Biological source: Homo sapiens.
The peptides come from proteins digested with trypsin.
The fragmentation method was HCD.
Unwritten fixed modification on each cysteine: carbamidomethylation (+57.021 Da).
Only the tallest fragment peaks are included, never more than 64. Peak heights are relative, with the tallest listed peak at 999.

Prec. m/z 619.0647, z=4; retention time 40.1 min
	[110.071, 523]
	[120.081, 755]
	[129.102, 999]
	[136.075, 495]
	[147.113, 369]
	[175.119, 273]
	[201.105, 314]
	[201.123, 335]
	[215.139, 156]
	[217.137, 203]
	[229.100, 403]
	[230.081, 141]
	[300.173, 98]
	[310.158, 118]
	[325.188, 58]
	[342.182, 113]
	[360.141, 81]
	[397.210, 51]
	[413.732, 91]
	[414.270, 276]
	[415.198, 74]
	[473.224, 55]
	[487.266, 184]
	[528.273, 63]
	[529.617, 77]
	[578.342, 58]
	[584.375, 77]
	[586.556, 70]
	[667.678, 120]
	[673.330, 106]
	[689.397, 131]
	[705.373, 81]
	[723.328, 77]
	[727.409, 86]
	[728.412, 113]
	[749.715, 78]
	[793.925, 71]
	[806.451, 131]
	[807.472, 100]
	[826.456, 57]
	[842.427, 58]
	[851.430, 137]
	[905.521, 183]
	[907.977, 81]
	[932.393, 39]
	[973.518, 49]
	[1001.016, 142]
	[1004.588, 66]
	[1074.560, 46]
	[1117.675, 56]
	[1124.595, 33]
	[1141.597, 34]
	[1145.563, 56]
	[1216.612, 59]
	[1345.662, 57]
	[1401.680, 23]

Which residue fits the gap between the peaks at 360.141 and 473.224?
Peak-to-peak difference 113.083; matches leucine or isoleucine (L/I), residue mass 113.084.

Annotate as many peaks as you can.
- 129.102: y1-H2O+
- 120.081: F immonium
- 110.071: H immonium
- 229.100: b2+
- 147.113: y1+
- 201.105: a2+
- 414.270: y4+
- 487.266: y8++
- 1001.016: y17++
- 851.430: y15++
- 689.397: y6+
- 667.678: y17+++
- 342.182: internal-PMI
- 673.330: y12++
- 300.173: internal-IW
- 413.732: y7++
- 705.373: y18+++
- 907.977: y16++
- 360.141: b3+
- 529.617: y14+++
- 415.198: internal-WLD
- 793.925: y14++
- 1216.612: y11+
- 842.427: y15-H2O++
- 1345.662: y12+
- 826.456: y7+
- 1145.563: y10+
- 473.224: b4+
- 973.518: y8+

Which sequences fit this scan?
1. MPMIWLDLKEAGDFHFQPAVK (0.99)

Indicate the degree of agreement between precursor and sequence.
Calculation gives m/z 619.0656, hence an error of -1.5 ppm.